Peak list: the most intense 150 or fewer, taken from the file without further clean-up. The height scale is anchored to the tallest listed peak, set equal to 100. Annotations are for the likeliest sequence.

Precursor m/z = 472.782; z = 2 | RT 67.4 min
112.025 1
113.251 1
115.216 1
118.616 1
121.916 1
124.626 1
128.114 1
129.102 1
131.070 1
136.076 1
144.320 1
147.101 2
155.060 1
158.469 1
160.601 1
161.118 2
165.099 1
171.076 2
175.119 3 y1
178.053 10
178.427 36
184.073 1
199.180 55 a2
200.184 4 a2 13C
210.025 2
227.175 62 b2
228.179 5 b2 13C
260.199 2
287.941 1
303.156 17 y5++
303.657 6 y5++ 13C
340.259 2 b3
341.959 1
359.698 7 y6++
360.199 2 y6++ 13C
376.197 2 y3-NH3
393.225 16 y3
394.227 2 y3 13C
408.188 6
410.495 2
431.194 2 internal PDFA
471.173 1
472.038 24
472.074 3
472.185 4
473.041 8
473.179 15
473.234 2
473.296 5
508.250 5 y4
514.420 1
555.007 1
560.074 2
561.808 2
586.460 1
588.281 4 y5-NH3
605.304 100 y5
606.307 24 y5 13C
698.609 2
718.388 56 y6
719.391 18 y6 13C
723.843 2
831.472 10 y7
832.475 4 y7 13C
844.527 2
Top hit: IIIPDFAR (prob. 99%)
PTMs: none
Calculated monoisotopic mass: 943.5491 Da
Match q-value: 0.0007
Protein's organism: Homo sapiens
Observed mass: 943.549 Da
Specificity: one end was not made by the enzyme
Order taken from the database: F6-A7

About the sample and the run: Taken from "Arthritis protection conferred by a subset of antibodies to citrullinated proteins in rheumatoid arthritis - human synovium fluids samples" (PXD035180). The biological material was derived from Homo sapiens. Synovial fluid from rheumatoid arthritis patients was subjected to immunoprecipitation with monoclonal anti-citrullinated protein antibodies (E4, L2, and the non-citrulline-binding mutant E4m) to identify captured proteins. Sample details: material: synovial fluid, immunoprecipitated; clinical group: rheumatoid arthritis. Digested with trypsin. Mass spectrometer: Orbitrap Fusion Lumos. Fragmentation method: HCD.